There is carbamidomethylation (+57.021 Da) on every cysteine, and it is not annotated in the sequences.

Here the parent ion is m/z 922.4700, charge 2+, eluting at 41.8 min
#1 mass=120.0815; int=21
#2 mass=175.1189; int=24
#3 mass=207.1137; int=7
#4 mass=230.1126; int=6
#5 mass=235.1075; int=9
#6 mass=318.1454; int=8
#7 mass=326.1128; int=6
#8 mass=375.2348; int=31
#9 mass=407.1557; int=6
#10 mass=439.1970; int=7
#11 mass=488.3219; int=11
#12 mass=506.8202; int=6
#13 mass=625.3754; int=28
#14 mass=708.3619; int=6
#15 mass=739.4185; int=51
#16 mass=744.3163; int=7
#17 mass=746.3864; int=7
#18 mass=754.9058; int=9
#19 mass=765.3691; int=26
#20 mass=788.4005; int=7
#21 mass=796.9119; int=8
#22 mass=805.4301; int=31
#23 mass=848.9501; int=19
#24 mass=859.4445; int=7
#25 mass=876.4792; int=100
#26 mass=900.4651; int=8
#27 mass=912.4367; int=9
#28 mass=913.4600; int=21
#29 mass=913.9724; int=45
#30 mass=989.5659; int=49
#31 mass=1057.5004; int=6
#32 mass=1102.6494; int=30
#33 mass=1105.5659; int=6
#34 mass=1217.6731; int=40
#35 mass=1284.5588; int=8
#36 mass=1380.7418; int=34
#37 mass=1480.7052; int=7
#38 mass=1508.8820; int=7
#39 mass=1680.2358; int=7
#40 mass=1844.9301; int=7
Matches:
* FSTQYDLLHNHLTVR (90%)
Share of listed intensity explained: 83%
Source protein: Synaptotagmin-17 (SYT17, Q9BSW7)
Location: 190-204
Species: Homo sapiens
Order not shown by the fragments: T13-V14
Fragment assignments:
120.0815: immonium F
175.1189: y1+
207.1137: a2+
230.1126: internal TQ
235.1075: b2+
318.1454: b3-H2O+
375.2348: y3+
407.1557: internal QYD
488.3219: y4+
625.3754: y5+
739.4185: y6+
746.3864: y12-NH3++
754.9058: y12++
796.9119: y13-NH3++
805.4301: y13++
848.9501: y14++
859.4445: y7-NH3+
876.4792: y7+
913.4600: parent-H2O++
913.9724: parent-NH3++
989.5659: y8+
1102.6494: y9+
1217.6731: y10+
1380.7418: y11+

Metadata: In terms of species, the sample is from Homo sapiens. Ion dissociation was performed by HCD.